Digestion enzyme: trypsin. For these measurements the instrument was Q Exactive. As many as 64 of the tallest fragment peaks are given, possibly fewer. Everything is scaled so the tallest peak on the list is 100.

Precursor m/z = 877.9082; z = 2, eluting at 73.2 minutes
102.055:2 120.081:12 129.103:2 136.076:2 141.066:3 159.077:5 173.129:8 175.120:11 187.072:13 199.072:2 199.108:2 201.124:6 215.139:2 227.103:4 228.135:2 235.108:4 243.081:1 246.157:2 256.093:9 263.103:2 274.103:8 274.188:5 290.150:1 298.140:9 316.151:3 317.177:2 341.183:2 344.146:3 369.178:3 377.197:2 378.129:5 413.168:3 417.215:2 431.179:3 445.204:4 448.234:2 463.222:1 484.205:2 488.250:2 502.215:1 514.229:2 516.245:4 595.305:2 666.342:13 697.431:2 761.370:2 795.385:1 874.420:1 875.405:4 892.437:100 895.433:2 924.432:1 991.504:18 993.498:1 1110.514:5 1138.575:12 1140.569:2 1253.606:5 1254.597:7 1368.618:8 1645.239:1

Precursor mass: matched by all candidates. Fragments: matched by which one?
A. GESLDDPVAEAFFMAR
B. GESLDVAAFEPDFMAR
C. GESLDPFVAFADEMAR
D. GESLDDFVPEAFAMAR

Select D (GESLDDFVPEAFAMAR). In terms of matched b and y ions, the counts are 9 for A, 8 for B, 8 for C and 15 for D.

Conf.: 0.99
Interpreted peaks: y8 = 892.437; y9 = 991.504; y6 = 666.342; b2 = 187.072; imm. F = 120.081; y10 = 1138.575; y1 = 175.120; b3-H2O = 256.093; int. PEA = 298.140; y12 = 1368.618; b3 = 274.103; int. SL-CO = 173.129; int. SL = 201.124; y11 = 1253.606; int. DDF = 378.129; a2 = 159.077; int. PEAFA = 516.245; int. DF-CO = 235.108; int. PE = 227.103; y8-NH3 = 875.405; int. SLD = 316.151; int. LDD = 344.146; int. SLDD = 431.179; b4-H2O = 369.178; y4 = 448.234; int. PE-CO = 199.108; y5 = 595.305; int. DF = 263.103; b5-H2O = 484.205; imm. E = 102.055; y2 = 246.157; y3 = 377.197; y7 = 795.385; b5 = 502.215; int. AFA = 290.150; y8-H2O = 874.420